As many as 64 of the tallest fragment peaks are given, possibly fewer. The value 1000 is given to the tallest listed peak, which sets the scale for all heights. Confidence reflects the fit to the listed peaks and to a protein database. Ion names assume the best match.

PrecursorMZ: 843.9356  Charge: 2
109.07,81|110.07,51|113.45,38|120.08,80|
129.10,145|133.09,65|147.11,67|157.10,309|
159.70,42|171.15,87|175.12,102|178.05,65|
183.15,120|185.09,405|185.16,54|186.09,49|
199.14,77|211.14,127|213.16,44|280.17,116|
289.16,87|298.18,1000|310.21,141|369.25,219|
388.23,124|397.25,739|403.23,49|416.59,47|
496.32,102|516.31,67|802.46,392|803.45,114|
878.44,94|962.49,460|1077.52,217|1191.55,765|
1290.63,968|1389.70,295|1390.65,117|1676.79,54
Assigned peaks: 175.12 y1 +R, 289.16 y2 +N, 388.23 y3 +V, 802.46 y7, 962.49 y8 +C(+57.02), 1077.52 y9 +D, 1191.55 y10 +N, 1290.63 y11 +V, 1389.70 y12 +V, 185.09 b2 +SP, 298.18 b3 +I, 397.25 b4 +V, 496.32 b5 +V, 280.17 b3-18, 157.10 a2, 369.25 a4, 171.15 internal VV-28, 183.15 internal PI-28, 199.14 internal VV, 211.14 internal PI, 310.21 internal PIV, 120.08 Imm-F
Matches:
  SPIVVNDC(+57.02)PGFLVNR (prob. 99%)
PTMs: carbamidomethylation on C8; Chemical formula: C74H119N21O22S; Calculated mass: 1685.8559 Da; Precursor mass error: +0.4 ppm; Matched intensity: 85%; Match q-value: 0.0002; Neutral mass: 1685.857 Da; Order taken from the database: S1-P2, P9-L12

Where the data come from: Digestion enzyme: trypsin. For these measurements the instrument was Orbitrap Fusion. Processing: isotope clusters collapsed and converted to charge 1; other peaks left as measured.